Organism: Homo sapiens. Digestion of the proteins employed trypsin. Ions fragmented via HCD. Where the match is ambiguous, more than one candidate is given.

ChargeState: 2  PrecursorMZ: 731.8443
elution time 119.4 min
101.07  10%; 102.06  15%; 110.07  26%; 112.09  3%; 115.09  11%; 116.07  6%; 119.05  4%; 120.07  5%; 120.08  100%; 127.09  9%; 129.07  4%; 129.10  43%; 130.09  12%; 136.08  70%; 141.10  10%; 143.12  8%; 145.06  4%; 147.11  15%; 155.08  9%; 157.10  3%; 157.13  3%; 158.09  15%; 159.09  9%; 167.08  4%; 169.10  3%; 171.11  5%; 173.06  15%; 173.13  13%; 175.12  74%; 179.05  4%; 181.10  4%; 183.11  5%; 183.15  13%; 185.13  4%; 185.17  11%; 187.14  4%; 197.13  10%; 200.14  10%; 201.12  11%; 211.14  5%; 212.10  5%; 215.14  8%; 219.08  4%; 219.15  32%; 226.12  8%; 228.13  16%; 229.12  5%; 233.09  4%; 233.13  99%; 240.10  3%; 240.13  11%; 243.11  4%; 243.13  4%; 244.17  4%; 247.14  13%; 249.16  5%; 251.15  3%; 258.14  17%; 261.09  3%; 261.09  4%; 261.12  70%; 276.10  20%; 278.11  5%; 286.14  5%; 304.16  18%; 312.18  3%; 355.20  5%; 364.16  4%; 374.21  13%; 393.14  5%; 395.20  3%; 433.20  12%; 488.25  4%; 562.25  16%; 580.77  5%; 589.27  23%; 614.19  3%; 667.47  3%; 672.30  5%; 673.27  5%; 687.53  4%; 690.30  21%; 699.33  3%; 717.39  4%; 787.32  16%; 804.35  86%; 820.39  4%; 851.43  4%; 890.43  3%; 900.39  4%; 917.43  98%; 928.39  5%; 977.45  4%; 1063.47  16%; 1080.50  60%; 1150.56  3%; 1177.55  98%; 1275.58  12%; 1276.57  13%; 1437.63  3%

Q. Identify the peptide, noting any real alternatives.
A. N(+0.98)GIPYLNQEEER, probability 99%

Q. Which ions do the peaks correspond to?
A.
175.12  y(1)
304.16  y(2)
433.20  y(3)
562.25  y(4)
690.30  y(5)
804.35  y(6)
917.43  y(7)
1080.50  y(8)
1177.55  y(9)
589.27  y(9)++
173.06  b(2)
286.14  b(3)
158.09  y(1)-NH3
673.27  y(5)-NH3
787.32  y(6)-NH3
1063.47  y(8)-NH3
580.77  y(9)-NH3++
145.06  a(2)
258.14  a(3)
143.12  internal GI-CO
171.11  internal GI
183.15  internal IP-CO
200.14  internal LN-CO
211.14  internal IP
228.13  internal LN
233.13  internal PY-CO
243.11  internal NQ
261.12  internal PY
374.21  internal IPY
488.25  internal PYLN
101.07  imm(Q)
102.06  imm(E)
112.09  imm(R-NH3)
136.08  imm(Y)

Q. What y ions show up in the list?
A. y1, y2, y3, y4, y5, y6, y7, y8 and y9.

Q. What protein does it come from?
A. Poly(A)-specific ribonuclease PARN (PARN, O95453), residues 129 to 140.

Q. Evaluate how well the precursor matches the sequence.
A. +0.3 ppm, based on a calculated m/z of 731.8441.